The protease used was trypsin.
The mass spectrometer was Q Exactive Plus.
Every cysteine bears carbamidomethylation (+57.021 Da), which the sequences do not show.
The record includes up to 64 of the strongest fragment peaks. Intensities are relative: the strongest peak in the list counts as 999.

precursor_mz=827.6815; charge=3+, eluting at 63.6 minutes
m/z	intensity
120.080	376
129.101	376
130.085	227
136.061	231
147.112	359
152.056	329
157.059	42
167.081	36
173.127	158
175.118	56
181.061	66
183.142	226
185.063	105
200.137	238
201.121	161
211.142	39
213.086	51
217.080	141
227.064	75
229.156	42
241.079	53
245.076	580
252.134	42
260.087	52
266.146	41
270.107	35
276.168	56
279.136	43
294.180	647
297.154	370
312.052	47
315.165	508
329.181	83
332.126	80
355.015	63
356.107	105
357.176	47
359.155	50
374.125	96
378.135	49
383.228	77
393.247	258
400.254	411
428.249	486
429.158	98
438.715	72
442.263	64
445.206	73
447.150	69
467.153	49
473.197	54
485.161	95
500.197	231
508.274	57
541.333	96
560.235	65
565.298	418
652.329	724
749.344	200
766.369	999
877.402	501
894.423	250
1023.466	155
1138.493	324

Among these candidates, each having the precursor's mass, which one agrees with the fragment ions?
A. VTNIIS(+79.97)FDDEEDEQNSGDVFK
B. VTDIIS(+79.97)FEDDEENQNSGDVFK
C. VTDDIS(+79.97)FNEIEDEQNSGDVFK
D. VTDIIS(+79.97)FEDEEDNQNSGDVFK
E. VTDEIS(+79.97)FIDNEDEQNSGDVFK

Option A, VTNIIS(+79.97)FDDEEDEQNSGDVFK.

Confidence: firm, 99%
Explained peaks: {"y_1": 147.112, "y_2": 294.180, "y_3": 393.247, "y_4": 508.274, "y_5": 565.298, "y_6": 652.329, "y_7": 766.369, "y_8": 894.423, "y_9": 1023.466, "y_10": 1138.493, "b_2": 201.121, "b_3": 315.165, "b_4": 428.249, "b_5": 541.333, "y_1-H2O": 129.101, "y_1-NH3": 130.085, "y_2-H2O": 276.168, "y_7-NH3": 749.344, "y_8-NH3": 877.402, "y_8-H2O^2+": 438.715, "b_3-H2O": 297.154, "a_2": 173.127, "a_4": 400.254, "internal-DE-CO": 217.080, "internal-DE-H2O": 227.064, "internal-DE": 245.076, "internal-SGD": 260.087, "internal-TNI": 329.181, "internal-SGDV": 359.155, "internal-TNII": 442.263, "Imm-F": 120.080}